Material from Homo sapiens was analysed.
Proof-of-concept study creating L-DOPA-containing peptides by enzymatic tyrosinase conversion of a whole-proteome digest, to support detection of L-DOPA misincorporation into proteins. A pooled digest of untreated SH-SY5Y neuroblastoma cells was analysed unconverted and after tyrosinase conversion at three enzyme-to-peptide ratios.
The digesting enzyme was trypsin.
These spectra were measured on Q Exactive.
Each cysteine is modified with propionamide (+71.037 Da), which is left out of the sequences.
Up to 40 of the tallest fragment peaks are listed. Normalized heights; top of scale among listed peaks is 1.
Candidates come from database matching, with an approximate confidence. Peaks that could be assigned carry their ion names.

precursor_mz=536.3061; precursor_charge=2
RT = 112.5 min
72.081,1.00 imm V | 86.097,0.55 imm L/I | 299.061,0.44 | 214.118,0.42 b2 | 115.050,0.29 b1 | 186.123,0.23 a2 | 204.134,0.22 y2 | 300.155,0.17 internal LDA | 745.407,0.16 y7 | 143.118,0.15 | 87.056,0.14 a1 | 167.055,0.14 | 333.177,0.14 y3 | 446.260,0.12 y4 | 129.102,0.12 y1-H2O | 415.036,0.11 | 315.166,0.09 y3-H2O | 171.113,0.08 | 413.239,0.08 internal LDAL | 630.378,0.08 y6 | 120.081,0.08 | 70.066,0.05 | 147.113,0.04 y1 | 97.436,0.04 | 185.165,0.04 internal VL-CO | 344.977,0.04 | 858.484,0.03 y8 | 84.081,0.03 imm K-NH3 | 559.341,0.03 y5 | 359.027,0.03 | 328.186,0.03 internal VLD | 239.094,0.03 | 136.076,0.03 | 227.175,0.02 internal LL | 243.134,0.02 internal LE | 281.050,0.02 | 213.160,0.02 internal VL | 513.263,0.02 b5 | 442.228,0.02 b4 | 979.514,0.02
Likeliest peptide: [+43.0058]-AVLDALLEGK, fairly confident
PTMs: carbamylation on the N-terminus
Calculated mass: 1070.5972 Da
Precursor error: +0.4 ppm
Share of listed intensity explained: 77%
Bond coverage: 9 of 9
Observed mass: 1070.598 Da
Residues the ladder does not order: none